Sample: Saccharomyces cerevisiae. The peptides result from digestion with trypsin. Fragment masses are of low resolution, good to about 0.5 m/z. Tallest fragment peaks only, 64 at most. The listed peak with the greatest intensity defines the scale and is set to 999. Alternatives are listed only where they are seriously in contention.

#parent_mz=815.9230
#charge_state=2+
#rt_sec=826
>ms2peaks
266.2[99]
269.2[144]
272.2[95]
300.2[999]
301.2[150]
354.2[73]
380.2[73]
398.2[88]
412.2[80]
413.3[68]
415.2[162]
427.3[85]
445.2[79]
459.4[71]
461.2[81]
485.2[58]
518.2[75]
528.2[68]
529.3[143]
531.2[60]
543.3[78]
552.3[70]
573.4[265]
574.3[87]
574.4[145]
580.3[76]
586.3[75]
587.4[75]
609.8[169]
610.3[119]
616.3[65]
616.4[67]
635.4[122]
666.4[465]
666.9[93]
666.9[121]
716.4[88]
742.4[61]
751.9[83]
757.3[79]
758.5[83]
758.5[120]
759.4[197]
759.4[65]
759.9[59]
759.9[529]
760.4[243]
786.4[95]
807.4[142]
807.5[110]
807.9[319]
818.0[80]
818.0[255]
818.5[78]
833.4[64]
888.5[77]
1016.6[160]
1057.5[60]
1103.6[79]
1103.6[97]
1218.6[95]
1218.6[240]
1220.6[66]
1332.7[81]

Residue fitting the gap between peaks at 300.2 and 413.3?
Between the peaks lies a gap of 113.1, matching leucine or isoleucine (L/I), for which the residue mass is 113.1.

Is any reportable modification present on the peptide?
Modifications to report: none.

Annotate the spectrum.
* 459.4 = y4
* 573.4 = y5
* 758.5 = y7
* 1016.6 = y9
* 1103.6 = y10
* 552.3 = y10++
* 1218.6 = y11
* 609.8 = y11++
* 666.4 = y12++
* 759.4 = y13++
* 300.2 = b2
* 413.3 = b3
* 528.2 = b4
* 543.3 = y10-H2O++
* 272.2 = a2
* 587.4 = a5
* 716.4 = a6
* 574.3 = y5 13C

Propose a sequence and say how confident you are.
IWLDSEEGQNAIKK
Certainty: confident, 99%

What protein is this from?
3-hydroxy-3-methylglutaryl-coenzyme A reductase 1 (HMG1, P12683), residues 762 to 775.

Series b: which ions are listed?
b2, b3 and b4.

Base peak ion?
The identity of the m/z 300.2 peak is b2: the first 2 residues (IW), charge 1+.